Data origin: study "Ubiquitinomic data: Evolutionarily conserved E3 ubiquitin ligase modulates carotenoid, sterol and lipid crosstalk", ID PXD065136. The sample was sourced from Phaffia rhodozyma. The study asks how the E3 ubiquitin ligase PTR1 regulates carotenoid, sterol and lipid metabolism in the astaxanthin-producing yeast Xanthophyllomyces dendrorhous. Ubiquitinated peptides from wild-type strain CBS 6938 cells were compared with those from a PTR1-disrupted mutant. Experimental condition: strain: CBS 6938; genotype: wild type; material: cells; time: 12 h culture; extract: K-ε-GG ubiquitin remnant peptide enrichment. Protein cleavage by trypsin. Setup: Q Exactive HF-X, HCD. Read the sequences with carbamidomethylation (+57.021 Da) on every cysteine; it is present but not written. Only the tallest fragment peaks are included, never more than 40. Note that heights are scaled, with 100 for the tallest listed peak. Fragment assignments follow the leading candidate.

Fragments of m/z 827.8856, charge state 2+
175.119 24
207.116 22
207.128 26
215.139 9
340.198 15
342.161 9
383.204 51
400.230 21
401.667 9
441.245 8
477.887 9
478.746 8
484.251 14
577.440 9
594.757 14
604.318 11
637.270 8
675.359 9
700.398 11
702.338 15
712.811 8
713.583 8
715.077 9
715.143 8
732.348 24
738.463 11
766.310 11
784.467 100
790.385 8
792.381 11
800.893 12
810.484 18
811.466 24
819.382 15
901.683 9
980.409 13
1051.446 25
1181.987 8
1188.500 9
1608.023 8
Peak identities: y1+ at 175.119; y11++ at 594.757; b4+ at 604.318; y6+ at 637.270; b5+ at 675.359; y7+ at 766.310; b6+ at 790.385; y9+ at 980.409; y10+ at 1051.446; y11+ at 1188.500
Suggested sequence: [Gln->pyro-Glu]-QK[GG]LHADVEGTCSGR - firm
Modified residues: cyclisation to pyroglutamate on the N-terminus and a diglycine remnant of ubiquitin on K2 | Intensity explained: 21% | Backbone bonds with an ion: 7 of 13 | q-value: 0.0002 | Order not fixed by the main ion series: Q1-L3, G9-G13